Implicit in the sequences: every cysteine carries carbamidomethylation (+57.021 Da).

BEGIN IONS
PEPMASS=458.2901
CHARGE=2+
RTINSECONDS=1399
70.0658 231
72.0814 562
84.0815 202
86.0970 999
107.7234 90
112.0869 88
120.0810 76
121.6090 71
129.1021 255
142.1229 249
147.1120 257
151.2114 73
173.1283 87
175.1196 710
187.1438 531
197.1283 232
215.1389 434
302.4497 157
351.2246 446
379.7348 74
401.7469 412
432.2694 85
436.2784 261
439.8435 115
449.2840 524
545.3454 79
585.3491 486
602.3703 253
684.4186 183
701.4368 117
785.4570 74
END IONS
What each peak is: y1 (175.1196), y3 (432.2694), y4 (545.3454), y5 (602.3703), y6 (701.4368), y6(2+) (351.2246), y7(2+) (401.7469), b2 (215.1389), b6 (585.3491), y6-NH3 (684.4186), y7-NH3 (785.4570), b2-H2O (197.1283), a2 (187.1438), precursor-H2O(2+) (449.2840), V immonium (72.0814), L/I immonium (86.0970), R-NH3 immonium (112.0869)
Leading candidate: LTVGLTRR
Certainty: firm
Formula: C39H74N14O11
Calculated mass: 914.5661 Da
Error: -0.5 ppm
Cleavages seen: 7 of 7
Source protein: Fibronectin (FN1, P02751)
Neutral mass: 914.566 Da

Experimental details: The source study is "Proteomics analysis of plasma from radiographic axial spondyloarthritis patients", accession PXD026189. organism=Homo sapiens. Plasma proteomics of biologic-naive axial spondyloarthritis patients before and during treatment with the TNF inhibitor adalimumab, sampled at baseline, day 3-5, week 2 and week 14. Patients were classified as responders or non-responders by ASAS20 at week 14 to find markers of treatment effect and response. Plasma depleted of six abundant proteins (Hu6 affinity cartridge), short SDS-PAGE migration, single band excised, trypsin digestion, label-free LC-MS/MS on Q Exactive HF. Conditions of this sample: material: depleted plasma; treatment: adalimumab; clinical group: axial spondyloarthritis, non-responder. Protein digestion was performed with trypsin. The instrument in this experiment was Q Exactive HF.